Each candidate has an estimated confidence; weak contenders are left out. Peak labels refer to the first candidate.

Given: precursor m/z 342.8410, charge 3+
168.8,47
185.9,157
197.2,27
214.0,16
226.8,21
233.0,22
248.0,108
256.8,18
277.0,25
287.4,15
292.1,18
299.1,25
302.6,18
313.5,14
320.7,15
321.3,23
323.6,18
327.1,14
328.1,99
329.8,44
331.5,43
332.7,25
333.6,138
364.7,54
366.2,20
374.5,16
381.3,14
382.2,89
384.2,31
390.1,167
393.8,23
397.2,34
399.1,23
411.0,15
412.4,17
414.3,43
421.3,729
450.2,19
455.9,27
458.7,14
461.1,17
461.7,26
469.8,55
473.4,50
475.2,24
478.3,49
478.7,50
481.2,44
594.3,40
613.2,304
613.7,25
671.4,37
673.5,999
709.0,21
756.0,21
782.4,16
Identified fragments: b2 = 185.9, y2 = 248.0, b3 = 299.1, y6++ = 364.7, b7++ = 390.1, b4 = 414.3, y7++ = 421.3, y8++ = 478.3, y5 = 613.2
Matches:
* ANLDIHDTK, 0.99
PTMs: none; Bond coverage: 5 of 8; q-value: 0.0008; Organism: Desulfonema magnum

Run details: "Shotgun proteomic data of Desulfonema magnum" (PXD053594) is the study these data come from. Taxon: Desulfonema magnum str. Montpellier. Cleavage enzyme: trypsin. Instrument = Bruker Daltonics amaZon series. Low-resolution MS/MS; allow 0.5 m/z on fragment masses.